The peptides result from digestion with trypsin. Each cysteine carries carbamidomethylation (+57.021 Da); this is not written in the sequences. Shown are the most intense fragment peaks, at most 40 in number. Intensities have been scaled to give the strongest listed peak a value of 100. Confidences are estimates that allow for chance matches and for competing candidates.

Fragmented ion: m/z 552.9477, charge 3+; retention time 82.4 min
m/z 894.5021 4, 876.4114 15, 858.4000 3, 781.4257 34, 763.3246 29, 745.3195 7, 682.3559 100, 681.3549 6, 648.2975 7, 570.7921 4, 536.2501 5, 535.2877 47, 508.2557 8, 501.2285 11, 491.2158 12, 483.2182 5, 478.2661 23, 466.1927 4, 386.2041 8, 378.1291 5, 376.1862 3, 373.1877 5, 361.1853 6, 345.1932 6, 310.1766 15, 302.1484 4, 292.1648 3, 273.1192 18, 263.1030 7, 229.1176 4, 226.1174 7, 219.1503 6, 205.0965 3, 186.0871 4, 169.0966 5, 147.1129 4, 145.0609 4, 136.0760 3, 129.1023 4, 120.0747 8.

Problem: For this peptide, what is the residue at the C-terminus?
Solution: It is lysine (K).

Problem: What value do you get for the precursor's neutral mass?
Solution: Take the m/z, subtract 1.00728, multiply what remains by 3, and you get 1655.821 Da.

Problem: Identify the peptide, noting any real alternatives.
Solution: SGQLDFDIVFGPAYK (prob. 0.99)

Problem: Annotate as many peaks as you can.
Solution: 129.1023: y1-H2O, 136.0760: imm Y, 145.0609: b2, 147.1129: y1, 169.0966: int(PA), 186.0871: int(GQ), 205.0965: int(FG), 226.1174: int(GPA), 229.1176: int(LD), 263.1030: int(DF), 273.1192: b3, 292.1648: y2-H2O, 302.1484: int(FGP), 310.1766: y2, 373.1877: int(FGPA), 376.1862: int(LDF), 378.1291: int(DFD), 386.2041: b4, 478.2661: y4, 483.2182: b5-H2O, 491.2158: int(LDFD), 501.2285: b5, 535.2877: y5, 648.2975: b6, 682.3559: y6, 745.3195: b7-H2O, 763.3246: b7, 781.4257: y7, 858.4000: b8-H2O, 876.4114: b8, 894.5021: y8